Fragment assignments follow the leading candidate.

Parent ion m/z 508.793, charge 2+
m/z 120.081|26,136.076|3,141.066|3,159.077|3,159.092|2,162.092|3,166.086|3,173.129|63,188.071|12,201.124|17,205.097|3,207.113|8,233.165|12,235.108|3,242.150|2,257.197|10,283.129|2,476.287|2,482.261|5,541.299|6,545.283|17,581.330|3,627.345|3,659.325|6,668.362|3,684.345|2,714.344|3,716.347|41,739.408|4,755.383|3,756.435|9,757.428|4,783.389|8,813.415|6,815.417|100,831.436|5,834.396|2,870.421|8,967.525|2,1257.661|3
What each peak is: y5 (541.30); y7 (756.44); b4 (476.29); b7 (757.43); y2-H2O (242.15); b7-H2O (739.41); a2 (233.17); imm. F (120.08)
Proposed peptide: FIKSPPSQL - 0.90
Modifications: none; Calculated mass: 1015.5702 Da; Matched intensity: 16%; Backbone bonds with an ion: 3 of 8; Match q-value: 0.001; From protein: Pleckstrin homology domain-containing family S member 1 (PLEKHS1, Q5SXH7); Precursor neutral mass: 1015.571 Da; Residues the ladder does not order: F1-I2, K3-S4, P5-S7, Q8-L9
Apparently also in the isolation window: TVVGNPRSW (2+, m/z 508.27): b2 (201.12); y1 (205.10); y4 (545.28); y5 (659.33); y6 (716.35); y7 (815.42)

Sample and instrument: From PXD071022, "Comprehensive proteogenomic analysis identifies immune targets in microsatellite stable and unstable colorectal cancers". Sample source (organism): Homo sapiens. Recorded for this sample: material: primary tumor tissue (large intestine); clinical group: colorectal adenocarcinoma; extract: HLA class I peptides (W6/32 immunoprecipitation). Protease: none. Data acquired on Orbitrap Ascend.